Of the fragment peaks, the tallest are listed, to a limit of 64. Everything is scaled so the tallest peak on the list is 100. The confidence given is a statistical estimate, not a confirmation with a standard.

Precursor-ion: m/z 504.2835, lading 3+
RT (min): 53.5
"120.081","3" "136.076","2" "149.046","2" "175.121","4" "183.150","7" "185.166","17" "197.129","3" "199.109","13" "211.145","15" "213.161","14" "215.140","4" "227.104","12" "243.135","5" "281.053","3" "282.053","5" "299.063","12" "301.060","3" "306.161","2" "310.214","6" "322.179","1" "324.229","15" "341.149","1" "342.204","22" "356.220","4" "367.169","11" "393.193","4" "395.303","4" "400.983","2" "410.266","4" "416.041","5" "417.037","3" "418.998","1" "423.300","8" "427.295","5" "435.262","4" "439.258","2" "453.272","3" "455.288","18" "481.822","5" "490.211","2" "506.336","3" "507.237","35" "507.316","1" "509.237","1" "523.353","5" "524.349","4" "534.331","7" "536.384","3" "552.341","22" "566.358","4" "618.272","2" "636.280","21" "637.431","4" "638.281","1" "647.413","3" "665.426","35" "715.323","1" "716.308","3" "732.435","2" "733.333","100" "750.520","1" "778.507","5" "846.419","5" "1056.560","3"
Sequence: VLEIPLLPENSMR
Certainty: high, 99%
PTMs: none
Elemental formula: C67H115N17O20S
Theoretical neutral mass: 1509.8225 Da
Error: +4.1 ppm
Share of listed intensity explained: 81%
Taxon: Homo sapiens
Neutral mass: 1509.829 Da
Residues the ladder does not order: V1-L2
Peak identities: 733.333 = y6; 507.237 = y4; 665.426 = b6; 342.204 = b3; 552.341 = b5; 636.280 = y5; 455.288 = b4; 185.166 = a2; 324.229 = internal IPL; 211.145 = internal IP; 213.161 = b2; 199.109 = internal PE-28; 227.104 = internal PE; 367.169 = y6^2; 183.150 = internal IP-28; 534.331 = b5-18; 778.507 = b7; 243.135 = internal LE; 427.295 = a4; 846.419 = y7; 356.220 = internal LEI; 637.431 = a6; 215.140 = internal LE-28; 175.121 = y1; 393.193 = y3; 524.349 = a5; 716.308 = y6-17; 453.272 = internal LEIP; 1056.560 = y9; 647.413 = b6-18; 306.161 = y2; 490.211 = y4-17; 618.272 = y5-18; 750.520 = a7; 715.323 = y6-18; 341.149 = internal PEN

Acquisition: Species of origin: Homo sapiens. The enzyme used for digestion was trypsin. Precursor fragmentation: HCD.